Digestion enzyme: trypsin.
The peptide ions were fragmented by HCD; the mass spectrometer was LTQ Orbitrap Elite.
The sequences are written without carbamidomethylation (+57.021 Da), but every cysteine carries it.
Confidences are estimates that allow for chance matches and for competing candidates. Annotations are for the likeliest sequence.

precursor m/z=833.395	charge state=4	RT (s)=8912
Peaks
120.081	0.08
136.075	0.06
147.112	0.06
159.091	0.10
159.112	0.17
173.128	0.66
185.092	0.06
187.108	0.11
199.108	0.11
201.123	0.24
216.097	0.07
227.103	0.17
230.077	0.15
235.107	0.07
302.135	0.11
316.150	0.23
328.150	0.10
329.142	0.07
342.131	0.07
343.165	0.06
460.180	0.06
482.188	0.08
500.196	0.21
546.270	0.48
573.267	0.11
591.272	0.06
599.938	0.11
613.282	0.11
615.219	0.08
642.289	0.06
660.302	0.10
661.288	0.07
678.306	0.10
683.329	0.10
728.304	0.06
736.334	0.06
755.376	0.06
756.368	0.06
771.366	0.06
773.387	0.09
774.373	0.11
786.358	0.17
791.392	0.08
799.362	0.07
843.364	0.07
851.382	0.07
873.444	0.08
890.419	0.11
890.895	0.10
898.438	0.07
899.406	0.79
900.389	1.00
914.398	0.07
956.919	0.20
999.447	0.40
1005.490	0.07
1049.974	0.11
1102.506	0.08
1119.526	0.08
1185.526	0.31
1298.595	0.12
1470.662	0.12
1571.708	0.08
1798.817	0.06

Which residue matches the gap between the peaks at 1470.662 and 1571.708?
The interval measures 101.046 and matches threonine (T), residue mass 101.048.

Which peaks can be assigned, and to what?
Imm-F 120.081, y(1) 147.112, Imm-W 159.091, internal SV-28 159.112, a(2) 173.128, internal SV 187.108, internal PE-28 199.108, b(2) 201.123, internal NT 216.097, internal PE 227.103, internal DN 230.077, internal SVD 302.135, b(3) 316.150, internal PET 328.150, internal DPE 342.131, internal PETGD 500.196, y(5) 546.270, y(16)^3 599.938, internal PETGDL 613.282, b(6)-18 660.302, b(6)-17 661.288, b(6) 678.306, y(6) 683.329, b(7)-18 773.387, b(7)-17 774.373, y(14)^2 786.358, b(7) 791.392, y(7) 843.364, y(16)-17^2 890.895, y(16)^2 899.406, y(17)^2 956.919, y(9) 999.447, b(9) 1005.490, y(19)^2 1049.974, b(10)-17 1102.506, b(10) 1119.526, y(10) 1185.526, y(13) 1470.662, y(14) 1571.708

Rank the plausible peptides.
SLDFNTLVDNISVDPETGDLWVGCHPNGMK
Certainty: probable

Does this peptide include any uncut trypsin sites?
None.

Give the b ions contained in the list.
b2, b3, b6, b7, b9 and b10.

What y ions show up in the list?
y1, y5, y6, y7, y9, y10, y13, y14, y16, y17 and y19.